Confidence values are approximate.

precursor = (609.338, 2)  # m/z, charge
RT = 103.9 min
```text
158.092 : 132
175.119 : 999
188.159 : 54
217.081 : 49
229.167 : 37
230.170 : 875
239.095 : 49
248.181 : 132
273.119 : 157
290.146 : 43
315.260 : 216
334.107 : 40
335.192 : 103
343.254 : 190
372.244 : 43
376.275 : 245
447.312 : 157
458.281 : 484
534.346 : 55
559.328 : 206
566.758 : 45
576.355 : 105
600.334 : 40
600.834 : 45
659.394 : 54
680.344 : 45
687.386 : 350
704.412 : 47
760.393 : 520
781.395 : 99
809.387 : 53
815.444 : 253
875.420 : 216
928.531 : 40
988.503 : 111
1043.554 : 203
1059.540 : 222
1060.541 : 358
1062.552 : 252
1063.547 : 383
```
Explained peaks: 175.119 y1; 290.146 y2; 760.393 y6; 875.420 y7; 343.254 b1; 458.281 b2; 559.328 b3; 687.386 b4; 815.444 b5; 928.531 b6; 1043.554 b7; 158.092 y1-NH3; 273.119 y2-NH3; 315.260 a1; 659.394 a4; 600.334 prec-H2O²⁺; 217.081 DT internal; 230.170 cleaved tag; 600.834 prec-H2O²⁺ isotope
Shortlist:
- [+229.1629]-IDTQQLDR (confidence 0.99)
Modifications: a TMT 6/10/11-plex tag on the N-terminus; Formula: C48[13C]4H89N14[15N]O18; Monoisotopic mass: 1216.6615 Da; Intensity explained: 66%; Cleavages seen: 7 of 7; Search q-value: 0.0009; Species: Homo sapiens; Neutral mass: 1216.661 Da; Order not shown by the fragments: none

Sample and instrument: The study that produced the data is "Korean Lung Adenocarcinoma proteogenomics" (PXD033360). Source organism: Homo sapiens. Sample conditions: material: lung tissue; clinical group: never-smoker lung adenocarcinoma without EGFR or ALK alteration; extract: tryptic peptides, high-pH reversed-phase fraction, global proteome; fraction: 2. Protein digestion was performed with trypsin. These are HCD spectra acquired on Q Exactive.